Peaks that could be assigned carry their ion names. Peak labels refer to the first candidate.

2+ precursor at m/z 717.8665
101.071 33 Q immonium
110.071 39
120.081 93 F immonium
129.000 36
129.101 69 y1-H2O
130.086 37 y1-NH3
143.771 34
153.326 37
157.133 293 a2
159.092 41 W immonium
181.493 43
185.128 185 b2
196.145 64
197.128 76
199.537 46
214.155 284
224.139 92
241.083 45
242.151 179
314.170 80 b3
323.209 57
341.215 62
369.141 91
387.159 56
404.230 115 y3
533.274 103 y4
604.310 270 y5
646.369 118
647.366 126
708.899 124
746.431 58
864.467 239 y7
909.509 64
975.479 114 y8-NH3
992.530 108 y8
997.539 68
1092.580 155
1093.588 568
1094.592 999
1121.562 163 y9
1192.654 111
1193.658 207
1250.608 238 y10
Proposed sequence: AIEEQFIAEWAK (almost certain)
Formula: C67H99N15O20 | Calculated monoisotopic mass: 1433.7191 Da | Matched intensity: 36% | Backbone bonds with an ion: 7 of 11 | Protein: Bromo domain-containing protein (TGME49_264020, S8F219) | Location: 130-141 | Species: Toxoplasma gondii | Precursor neutral mass: 1433.718 Da

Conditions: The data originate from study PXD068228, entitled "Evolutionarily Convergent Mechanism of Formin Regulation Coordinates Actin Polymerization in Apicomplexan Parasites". Taxonomy: Toxoplasma gondii ME49. Experimental condition: strain: ME49; extract: in-gel tryptic digest. Proteolysis was carried out with trypsin. Data acquired on Orbitrap Eclipse.